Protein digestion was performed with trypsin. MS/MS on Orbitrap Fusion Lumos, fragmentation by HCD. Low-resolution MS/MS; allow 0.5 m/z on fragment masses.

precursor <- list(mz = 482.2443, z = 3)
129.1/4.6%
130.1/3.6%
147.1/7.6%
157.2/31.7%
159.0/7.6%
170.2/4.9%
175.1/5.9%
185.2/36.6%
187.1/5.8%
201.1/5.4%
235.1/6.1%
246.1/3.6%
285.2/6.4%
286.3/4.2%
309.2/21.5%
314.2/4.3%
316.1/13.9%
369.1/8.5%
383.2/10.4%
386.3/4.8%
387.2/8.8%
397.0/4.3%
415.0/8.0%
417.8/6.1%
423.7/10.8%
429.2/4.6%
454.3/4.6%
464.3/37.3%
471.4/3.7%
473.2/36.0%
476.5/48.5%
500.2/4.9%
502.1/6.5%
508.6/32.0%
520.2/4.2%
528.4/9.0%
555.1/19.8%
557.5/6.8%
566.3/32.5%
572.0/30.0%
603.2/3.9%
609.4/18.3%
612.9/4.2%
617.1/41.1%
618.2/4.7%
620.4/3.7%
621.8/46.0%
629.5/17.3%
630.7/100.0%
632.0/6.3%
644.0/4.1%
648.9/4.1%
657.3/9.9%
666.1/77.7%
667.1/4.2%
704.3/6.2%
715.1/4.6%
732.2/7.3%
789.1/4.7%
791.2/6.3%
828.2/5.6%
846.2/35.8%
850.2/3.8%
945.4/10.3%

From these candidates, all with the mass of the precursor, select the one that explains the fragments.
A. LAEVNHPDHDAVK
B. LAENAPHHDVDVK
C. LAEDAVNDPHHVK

(C)
Ion types: b and y; matched: 9 for A, 7 for B and 20 for C.

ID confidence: 0.99
Interpreted peaks: 129.1 y1-H2O, 147.1 y1, 157.2 a2, 185.2 b2, 246.1 y2, 309.2 y5^2, 314.2 b3, 316.1 y8^3, 383.2 y3, 423.7 y7^2, 429.2 b4, 473.2 y8^2, 476.5 p-H2O^3, 500.2 b5, 508.6 y9^2, 520.2 y4, 566.3 y10^2, 617.1 y5, 618.2 y5 iso1, 630.7 y11^2, 657.3 y12-H2O^2, 666.1 y12^2, 732.2 y6, 828.2 b8, 846.2 y7, 945.4 y8